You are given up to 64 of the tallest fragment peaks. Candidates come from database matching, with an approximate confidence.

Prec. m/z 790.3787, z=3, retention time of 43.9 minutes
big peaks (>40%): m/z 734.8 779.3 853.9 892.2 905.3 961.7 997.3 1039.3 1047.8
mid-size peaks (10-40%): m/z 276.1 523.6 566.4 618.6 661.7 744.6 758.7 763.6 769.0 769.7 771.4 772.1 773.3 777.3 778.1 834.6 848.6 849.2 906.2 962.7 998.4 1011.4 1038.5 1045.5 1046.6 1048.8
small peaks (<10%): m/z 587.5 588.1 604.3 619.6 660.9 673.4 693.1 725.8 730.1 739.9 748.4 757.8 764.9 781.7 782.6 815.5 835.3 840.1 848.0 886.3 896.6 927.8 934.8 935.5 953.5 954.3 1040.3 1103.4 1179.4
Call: M[+15.9949]QTAINNMEFKPGGTDTGEAIK - 99%
Mods: oxidation on M1 | Elemental formula: C99H161N27O36S2 | Monoisotopic mass: 2368.1039 Da | Error: +4.4 ppm | Intensity explained: 34% | Backbone bonds with an ion: 11 of 21
Peak identities: b2 = 276.1; y11^2 = 523.6; y12^2 = 587.5; y13^2 = 660.9; y14^2 = 725.8; b13^2 = 739.9; b7-H2O = 771.4; y8 = 834.6; y16^2 = 848.0; y17^2 = 905.3; y18^2 = 961.7; y19^2 = 997.3; y11 = 1045.5; y11+i = 1046.6; y20^2 = 1047.8; b10-NH3 = 1179.4

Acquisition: The biological material was derived from Magallana gigas. The sample: material: gill mitochondria. The protein sample was treated with trypsin for digestion. The fragmentation method was CID. Fragment tolerance: 0.5 m/z.